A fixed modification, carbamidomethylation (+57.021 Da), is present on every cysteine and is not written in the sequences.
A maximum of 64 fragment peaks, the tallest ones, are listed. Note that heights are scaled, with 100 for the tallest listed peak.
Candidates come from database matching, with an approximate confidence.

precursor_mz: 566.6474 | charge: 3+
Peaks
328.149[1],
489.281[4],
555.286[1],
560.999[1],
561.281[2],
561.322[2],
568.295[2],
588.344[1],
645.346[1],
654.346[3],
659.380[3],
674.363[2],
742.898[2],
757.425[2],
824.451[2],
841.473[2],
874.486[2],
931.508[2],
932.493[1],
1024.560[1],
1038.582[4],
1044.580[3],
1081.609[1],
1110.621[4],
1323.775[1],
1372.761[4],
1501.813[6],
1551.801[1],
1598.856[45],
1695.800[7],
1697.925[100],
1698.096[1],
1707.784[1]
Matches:
* VPETNILGK[+72.0211]IGHGYK 0.90
Elemental formula: C77H124N20O23
Monoisotopic mass: 1696.9148 Da
Precursor mass error: +3.3 ppm
Bonds covered: 9 of 14
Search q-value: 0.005
From protein: Short/branched chain specific acyl-CoA dehydrogenase, mitochondrial (Acadsb, Q9DBL1)
Protein positions: 270-284
Stretches of unproven order: T4-I6, G11-Y14
Annotated peaks: 1697.925 precursor, 1598.856 y14, 1501.813 y13, 1372.761 y12, 654.346 b6, 1044.580 y9, 561.281 y5, 931.508 y8, 824.451 b8, 874.486 y7, 674.363 y6, 742.898 y13-NH3²⁺, 328.149 internal PET, 1024.560 b9, 1551.801 b14

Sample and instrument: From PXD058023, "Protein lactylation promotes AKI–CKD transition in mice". Species: Mus musculus. Sample conditions: material: kidney. Digested with trypsin. The instrument used was timsTOF Pro. Fragment m/z values are singly charged equivalents where a charge could be assigned, and as recorded otherwise.